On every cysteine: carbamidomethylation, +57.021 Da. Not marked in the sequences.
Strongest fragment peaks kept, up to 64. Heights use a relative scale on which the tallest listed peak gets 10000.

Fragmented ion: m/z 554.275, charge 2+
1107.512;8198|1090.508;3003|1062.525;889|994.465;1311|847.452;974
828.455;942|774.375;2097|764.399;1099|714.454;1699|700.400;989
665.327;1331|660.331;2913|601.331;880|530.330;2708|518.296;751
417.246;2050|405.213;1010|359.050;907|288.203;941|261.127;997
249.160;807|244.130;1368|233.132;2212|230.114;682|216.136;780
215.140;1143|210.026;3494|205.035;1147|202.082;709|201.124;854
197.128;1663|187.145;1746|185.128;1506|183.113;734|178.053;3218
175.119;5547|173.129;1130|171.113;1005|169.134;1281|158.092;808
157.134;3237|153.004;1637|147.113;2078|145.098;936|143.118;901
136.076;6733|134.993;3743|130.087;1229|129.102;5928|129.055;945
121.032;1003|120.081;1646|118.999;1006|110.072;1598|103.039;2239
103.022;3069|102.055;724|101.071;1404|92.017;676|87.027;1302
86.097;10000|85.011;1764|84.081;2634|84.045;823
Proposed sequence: LGYNGADEIR (firm)
Modified residues: none
Molecular formula: C47H74N14O17
Monoisotopic mass: 1106.5356 Da
Bond coverage: 7 of 9
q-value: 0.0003
Observed mass: 1106.535 Da
Labelled peaks:
86.10,Imm-L/I
136.08,Imm-Y
175.12,y1
660.33,y6
774.38,y7
417.25,y3
994.47,y9
171.11,b2
288.20,y2
143.12,a2
84.05,Imm-E-18
158.09,y1-17
102.06,Imm-E

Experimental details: The study covers Chlamydomonas reinhardtii and Saccharomyces cerevisiae. Yeast grown in full glucose medium, glass-bead lysis, GFP-Trap pull-down, on-bead trypsin digest, C18 stage tips; 30 cm C18 column, 90 min gradient, Q Exactive HF, data-dependent top15 HCD. Cleavage enzyme: trypsin. MS instrument: Q Exactive HF. Fragment m/z values are singly charged equivalents where a charge could be assigned, and as recorded otherwise.